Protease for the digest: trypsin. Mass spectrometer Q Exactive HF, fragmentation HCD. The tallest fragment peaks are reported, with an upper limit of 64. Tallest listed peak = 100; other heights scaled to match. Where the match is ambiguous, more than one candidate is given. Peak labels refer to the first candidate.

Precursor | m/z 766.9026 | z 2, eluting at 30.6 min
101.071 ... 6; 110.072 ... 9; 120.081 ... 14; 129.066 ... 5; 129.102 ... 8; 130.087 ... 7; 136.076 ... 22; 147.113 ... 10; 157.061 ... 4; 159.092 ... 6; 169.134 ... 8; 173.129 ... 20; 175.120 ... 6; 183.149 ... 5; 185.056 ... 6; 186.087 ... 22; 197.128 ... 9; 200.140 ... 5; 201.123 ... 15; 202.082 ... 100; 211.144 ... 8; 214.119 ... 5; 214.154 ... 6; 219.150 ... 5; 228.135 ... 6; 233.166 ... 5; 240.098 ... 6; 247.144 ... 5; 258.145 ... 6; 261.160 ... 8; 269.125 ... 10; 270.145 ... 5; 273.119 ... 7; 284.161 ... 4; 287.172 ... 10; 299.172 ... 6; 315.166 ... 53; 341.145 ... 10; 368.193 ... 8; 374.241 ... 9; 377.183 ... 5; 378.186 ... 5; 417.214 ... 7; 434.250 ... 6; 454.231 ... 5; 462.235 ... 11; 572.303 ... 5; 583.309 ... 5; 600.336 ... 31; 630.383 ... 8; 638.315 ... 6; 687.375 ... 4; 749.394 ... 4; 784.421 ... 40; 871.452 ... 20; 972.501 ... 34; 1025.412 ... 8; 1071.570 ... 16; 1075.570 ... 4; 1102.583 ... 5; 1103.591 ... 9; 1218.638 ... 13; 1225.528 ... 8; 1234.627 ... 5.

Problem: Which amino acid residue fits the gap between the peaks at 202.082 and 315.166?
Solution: That is a gap of 113.084, so it matches leucine or isoleucine (L/I) (residue mass 113.084).

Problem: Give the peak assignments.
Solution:
120.08 immonium F
129.10 y1-H2O+
130.09 y1-NH3+
147.11 y1+
173.13 int VT-CO
185.06 b2-NH3+
200.14 int NI-CO
201.12 int VT
202.08 b2+
219.15 int FV-CO
228.14 int NI
233.17 int IF-CO
247.14 int FV
261.16 int IF
287.17 a3+
315.17 b3+
341.15 int PEN
374.24 y3+
454.23 int PENL
462.24 b4+
583.31 y5-NH3+
600.34 y5+
638.32 int PSPENL
687.38 y6+
784.42 y7+
871.45 y8+
972.50 y9+
1071.57 y10+
1218.64 y11+

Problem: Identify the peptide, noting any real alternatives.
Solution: SNIFVTSPSPENLK
Certainty: 99%

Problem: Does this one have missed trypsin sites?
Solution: No missed sites.

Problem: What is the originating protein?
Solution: RNA cytidine acetyltransferase (KRE33, P53914), residues 306 to 319.

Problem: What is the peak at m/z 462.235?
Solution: The identity of the m/z 462.235 peak is b4+: the first 4 residues (SNIF), charge 1+.